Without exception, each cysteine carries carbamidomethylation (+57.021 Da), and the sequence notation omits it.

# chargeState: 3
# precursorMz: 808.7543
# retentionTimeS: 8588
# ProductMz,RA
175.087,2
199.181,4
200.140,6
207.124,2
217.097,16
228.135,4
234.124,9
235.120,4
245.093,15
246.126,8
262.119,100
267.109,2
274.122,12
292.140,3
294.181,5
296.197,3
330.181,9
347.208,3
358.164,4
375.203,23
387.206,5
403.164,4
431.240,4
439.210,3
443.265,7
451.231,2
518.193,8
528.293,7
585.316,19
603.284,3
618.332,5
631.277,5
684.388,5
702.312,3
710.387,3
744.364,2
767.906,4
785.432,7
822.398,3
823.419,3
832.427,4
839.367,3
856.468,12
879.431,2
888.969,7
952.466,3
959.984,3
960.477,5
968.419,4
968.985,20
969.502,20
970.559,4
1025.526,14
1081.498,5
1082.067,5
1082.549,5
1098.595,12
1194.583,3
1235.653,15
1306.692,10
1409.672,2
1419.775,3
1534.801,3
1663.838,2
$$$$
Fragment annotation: {"int NI-28": 200.140, "int PH-28": 207.124, "int NI": 228.135, "a2": 234.124, "int PH": 235.120, "b2-17": 245.093, "int IC-28": 246.126, "b2": 262.119, "int HE": 267.109, "int IC": 274.122, "int GPH": 292.140, "y2": 294.181, "a3": 347.208, "int LED": 358.164, "b3": 375.203, "int IIC": 387.206, "int CLE": 403.164, "y3": 431.240, "int GPHF": 439.210, "int LAHE": 451.231, "int CLED": 518.193, "y4": 528.293, "y5": 585.316, "y11^2": 618.332, "y6": 684.388, "y13^2": 710.387, "y14^2": 767.906, "y7": 785.432, "y15-18^2": 823.419, "y15^2": 832.427, "y8": 856.468, "y16^2": 888.969, "y17-18^2": 959.984, "y17-17^2": 960.477, "y17^2": 968.985, "y18^2": 1025.526, "y19^2": 1082.067, "y10": 1098.595, "y11": 1235.653, "y12": 1306.692, "y13": 1419.775, "y14": 1534.801, "y15": 1663.838}
Best match: FNIICLEDLAHEIATVGPHFK (confidence 99%)
Formula: C111H170N28O31S
Precursor error: +4.3 ppm
Matched intensity: 79%
Cleavages seen: 17 of 20
Protein's organism: Caenorhabditis elegans
Precursor neutral mass: 2423.241 Da

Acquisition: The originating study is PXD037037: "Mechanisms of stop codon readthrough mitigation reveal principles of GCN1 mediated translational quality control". The study's record names Caenorhabditis elegans and Homo sapiens. The proteins had been digested by trypsin. Instrument: Q Exactive HF, HCD.